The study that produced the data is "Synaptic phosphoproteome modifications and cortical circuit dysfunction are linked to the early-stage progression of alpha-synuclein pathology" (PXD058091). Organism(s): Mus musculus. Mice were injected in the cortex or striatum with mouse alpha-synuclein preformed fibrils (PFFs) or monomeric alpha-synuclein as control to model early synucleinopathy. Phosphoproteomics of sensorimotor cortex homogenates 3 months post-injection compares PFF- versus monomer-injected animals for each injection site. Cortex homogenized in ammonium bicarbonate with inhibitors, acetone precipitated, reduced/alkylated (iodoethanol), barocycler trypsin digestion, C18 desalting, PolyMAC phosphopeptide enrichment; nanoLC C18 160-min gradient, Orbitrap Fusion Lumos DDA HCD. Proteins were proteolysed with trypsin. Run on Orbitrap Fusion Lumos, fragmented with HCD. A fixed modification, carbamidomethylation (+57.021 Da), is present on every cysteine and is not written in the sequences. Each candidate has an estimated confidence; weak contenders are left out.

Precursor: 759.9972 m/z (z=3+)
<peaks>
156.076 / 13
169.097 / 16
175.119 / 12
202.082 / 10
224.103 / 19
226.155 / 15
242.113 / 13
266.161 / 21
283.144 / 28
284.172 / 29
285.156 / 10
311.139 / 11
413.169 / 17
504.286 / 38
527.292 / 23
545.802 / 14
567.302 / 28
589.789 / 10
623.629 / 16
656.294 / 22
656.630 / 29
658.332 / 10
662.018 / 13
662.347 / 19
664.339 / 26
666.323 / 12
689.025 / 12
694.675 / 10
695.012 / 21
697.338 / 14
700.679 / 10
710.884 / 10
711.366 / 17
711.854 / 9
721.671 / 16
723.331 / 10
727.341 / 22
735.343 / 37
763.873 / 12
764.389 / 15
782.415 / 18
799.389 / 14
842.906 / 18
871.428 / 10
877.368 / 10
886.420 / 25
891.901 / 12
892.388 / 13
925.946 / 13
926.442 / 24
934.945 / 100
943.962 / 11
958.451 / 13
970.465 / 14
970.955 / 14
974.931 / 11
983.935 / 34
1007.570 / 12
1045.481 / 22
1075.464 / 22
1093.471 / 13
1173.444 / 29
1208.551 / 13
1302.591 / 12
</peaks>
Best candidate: [-17.0265]-QEATPRS[+79.9663]PCT[+79.9663]PKEQQLHK (confidence 0.99)
Chemical formula: C89H146N28O36P2S
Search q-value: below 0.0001
Protein match: Microtubule-associated protein 1A (Map1a, Q9QYR6)
Taxon: Mus musculus
Neutral mass: 2276.970 Da
Residues whose order the peaks leave open: Q1-A3, P5-R6, P8-T10, P11-K12, E13-L16, H17-K18
Marked peaks: y2 +HK 284.172, y6 782.415, y8 +PK 1007.570, y8++ 504.286, y11++ +PCT[+79.9663] 723.331, y15++ 983.935, y15+++ 656.294, b4 413.169, b6 +PR 666.323, y2-H2O 266.161, y9-H3PO4++ 545.802, y15-H3PO4++ 934.945, y15-H2O++ 974.931, y16-H3PO4++ 970.465, y17-NH3++ 1075.464, b7-H3PO4 735.343, b10-H3PO4 1173.444, b15-H3PO4++ 892.388, precursor-H3PO4+++ 727.341, y15+++ 13C 656.630